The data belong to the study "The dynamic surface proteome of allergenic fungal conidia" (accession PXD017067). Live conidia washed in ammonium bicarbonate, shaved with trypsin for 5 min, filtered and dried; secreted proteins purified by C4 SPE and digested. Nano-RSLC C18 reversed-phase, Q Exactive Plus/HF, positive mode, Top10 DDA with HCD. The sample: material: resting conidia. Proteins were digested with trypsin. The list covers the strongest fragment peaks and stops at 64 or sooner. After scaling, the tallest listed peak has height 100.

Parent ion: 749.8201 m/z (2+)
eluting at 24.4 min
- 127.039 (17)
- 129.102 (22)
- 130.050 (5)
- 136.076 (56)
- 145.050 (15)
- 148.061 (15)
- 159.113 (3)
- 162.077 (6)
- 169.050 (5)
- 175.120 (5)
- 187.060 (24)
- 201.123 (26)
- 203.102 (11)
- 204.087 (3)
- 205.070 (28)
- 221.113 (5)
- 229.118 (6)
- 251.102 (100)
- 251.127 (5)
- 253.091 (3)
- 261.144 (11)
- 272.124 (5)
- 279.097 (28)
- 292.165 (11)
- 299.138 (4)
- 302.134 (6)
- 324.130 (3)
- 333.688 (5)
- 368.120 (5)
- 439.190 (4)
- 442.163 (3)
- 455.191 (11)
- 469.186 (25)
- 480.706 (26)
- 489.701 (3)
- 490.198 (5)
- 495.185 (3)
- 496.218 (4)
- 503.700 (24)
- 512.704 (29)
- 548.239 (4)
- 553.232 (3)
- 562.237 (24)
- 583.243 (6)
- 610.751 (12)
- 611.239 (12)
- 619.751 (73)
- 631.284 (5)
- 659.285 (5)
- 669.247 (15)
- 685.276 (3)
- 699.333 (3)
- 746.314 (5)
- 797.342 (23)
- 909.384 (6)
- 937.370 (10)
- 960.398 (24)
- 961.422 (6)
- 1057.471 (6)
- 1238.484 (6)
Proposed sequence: DYYKDDHSVDIE, probability 99%
Precursor error: -0.2 ppm; Share of listed intensity explained: 62%; Cleavages seen: 9 of 11; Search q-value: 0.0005; From protein: GPI anchored protein, putative (AFUA_4G09600, Q4WPK6); Position in protein: 303-314; Measured neutral mass: 1497.626 Da; Cleavage: one end was not made by the enzyme; Order taken from the database: D1-Y2, K4-D5
Assigned peaks: 130.050 = y1-H2O, 136.076 = imm Y, 148.061 = y1, 201.123 = internal-DI-CO, 229.118 = internal-DI, 251.102 = a2, 253.091 = internal-DH, 261.144 = y2, 279.097 = b2, 292.165 = internal-YK, 302.134 = internal-SVD, 368.120 = internal-DDH, 439.190 = internal-DHSV, 442.163 = b3, 469.186 = b7^2+, 496.218 = internal-KDDH, 503.700 = b8-H2O^2+, 512.704 = b8^2+, 553.232 = b4-NH3, 562.237 = b9^2+, 610.751 = b10-H2O^2+, 611.239 = b10-NH3^2+, 619.751 = b10^2+, 685.276 = b5, 699.333 = y6, 937.370 = b7, 1057.471 = y9, 1238.484 = b10